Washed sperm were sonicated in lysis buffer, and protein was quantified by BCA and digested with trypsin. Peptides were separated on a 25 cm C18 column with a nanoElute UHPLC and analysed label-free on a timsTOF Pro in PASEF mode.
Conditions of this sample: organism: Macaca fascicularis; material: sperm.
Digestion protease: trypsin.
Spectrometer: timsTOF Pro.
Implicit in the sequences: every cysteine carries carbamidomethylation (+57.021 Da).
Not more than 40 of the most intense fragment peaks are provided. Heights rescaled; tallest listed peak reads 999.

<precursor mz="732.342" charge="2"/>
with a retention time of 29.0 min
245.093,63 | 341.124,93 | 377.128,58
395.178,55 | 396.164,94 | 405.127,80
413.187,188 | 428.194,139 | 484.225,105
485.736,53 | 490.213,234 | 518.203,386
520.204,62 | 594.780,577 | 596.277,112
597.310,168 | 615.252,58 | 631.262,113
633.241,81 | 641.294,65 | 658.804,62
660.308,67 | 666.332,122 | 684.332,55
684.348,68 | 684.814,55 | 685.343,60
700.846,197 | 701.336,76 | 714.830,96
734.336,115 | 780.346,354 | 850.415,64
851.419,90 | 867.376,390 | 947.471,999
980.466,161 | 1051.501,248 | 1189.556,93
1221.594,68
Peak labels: {"395.178": "b3-H2O", "396.164": "b3-NH3", "413.187": "b3", "484.225": "b4", "594.780": "y11 2+", "596.277": "y5", "597.310": "b5", "658.804": "y12 2+", "666.332": "b6-H2O", "684.348": "b6", "780.346": "y7", "850.415": "b8-H2O", "867.376": "y8", "980.466": "y9", "1051.501": "y10"}
Top candidate: FQHALSPSTSTCK
Confidence in the match: 0.99
Other candidates: none close
Formula: C62H98N18O21S | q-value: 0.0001 | Neutral mass: 1462.669 Da | Specificity: one end was not made by the enzyme